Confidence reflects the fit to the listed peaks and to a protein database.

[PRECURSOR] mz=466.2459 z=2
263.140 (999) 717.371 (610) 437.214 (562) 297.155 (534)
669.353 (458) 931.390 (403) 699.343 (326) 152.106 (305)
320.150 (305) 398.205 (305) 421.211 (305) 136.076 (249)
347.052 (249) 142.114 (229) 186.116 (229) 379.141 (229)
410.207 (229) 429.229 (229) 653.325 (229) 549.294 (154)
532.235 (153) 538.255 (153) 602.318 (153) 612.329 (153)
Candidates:
* ITPAQTGPF | very strong, 98%
Modifications: none; Elemental formula: C43H66N10O13; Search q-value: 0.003; Neutral mass: 930.477 Da; Termini: one end was not made by the enzyme; Residues whose order the peaks leave open: I1-T2, P3-Q5, P8-F9
Assigned peaks: 263.140 is y2, 421.211 is y4, 717.371 is y7, 612.329 is b6, 669.353 is b7, 532.235 is y5-NH3, 699.343 is y7-H2O, 297.155 is int PAQ, 398.205 is int TPAQ

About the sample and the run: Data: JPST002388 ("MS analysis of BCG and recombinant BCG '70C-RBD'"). Conditions of this sample: organism: Mycobacterium bovis BCG; medium: Sauton medium; extract: SDS-PAGE gel band, in-gel trypsin digest. Cleaved with trypsin. MS instrument: TripleTOF 5600.